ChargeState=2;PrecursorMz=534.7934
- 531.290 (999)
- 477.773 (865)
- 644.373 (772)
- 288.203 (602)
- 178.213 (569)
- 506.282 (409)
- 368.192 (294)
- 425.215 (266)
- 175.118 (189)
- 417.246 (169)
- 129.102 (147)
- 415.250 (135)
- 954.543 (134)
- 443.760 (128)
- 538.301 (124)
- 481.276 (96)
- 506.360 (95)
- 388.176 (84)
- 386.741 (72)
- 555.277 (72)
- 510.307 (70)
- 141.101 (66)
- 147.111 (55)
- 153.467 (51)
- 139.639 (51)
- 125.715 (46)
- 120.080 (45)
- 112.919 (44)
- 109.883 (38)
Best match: [Gln->pyro-Glu]-QAK[GG]INEIR
Confidence: 0.99
Modifications: cyclisation to pyroglutamate on the N-terminus and a diglycine remnant of ubiquitin on K3 | Error: -0.1 ppm | Share of listed intensity explained: 50% | Bond coverage: 6 of 7 | From protein: Helicase-like transcription factor (HLTF, Q14527) | Residues: 997-1004 | Precursor neutral mass: 1067.572 Da
Ions assigned:
- 531.290 (999) y4
- 477.773 (865) ?
- 644.373 (772) y5
- 288.203 (602) y2
- 178.213 (569) ?
- 506.282 (409) ?
- 368.192 (294) ?
- 425.215 (266) b3
- 175.118 (189) y1
- 417.246 (169) y3
- 129.102 (147) ?
- 415.250 (135) ?
- 954.543 (134) ?
- 443.760 (128) y6++
- 538.301 (124) b4
- 481.276 (96) ?
- 506.360 (95) ?
- 388.176 (84) ?
- 386.741 (72) ?
- 555.277 (72) ?
- 510.307 (70) a4
- 141.101 (66) ?
- 147.111 (55) ?
- 153.467 (51) ?
- 139.639 (51) ?
- 125.715 (46) ?
- 120.080 (45) ?
- 112.919 (44) ?
- 109.883 (38) ?

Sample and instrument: Sample: Homo sapiens. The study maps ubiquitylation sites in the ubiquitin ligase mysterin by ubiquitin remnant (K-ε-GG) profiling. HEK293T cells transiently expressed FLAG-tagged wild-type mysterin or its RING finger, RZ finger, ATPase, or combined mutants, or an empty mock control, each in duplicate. Digest: trypsin. Spectra were recorded on Orbitrap Fusion Lumos using HCD fragmentation.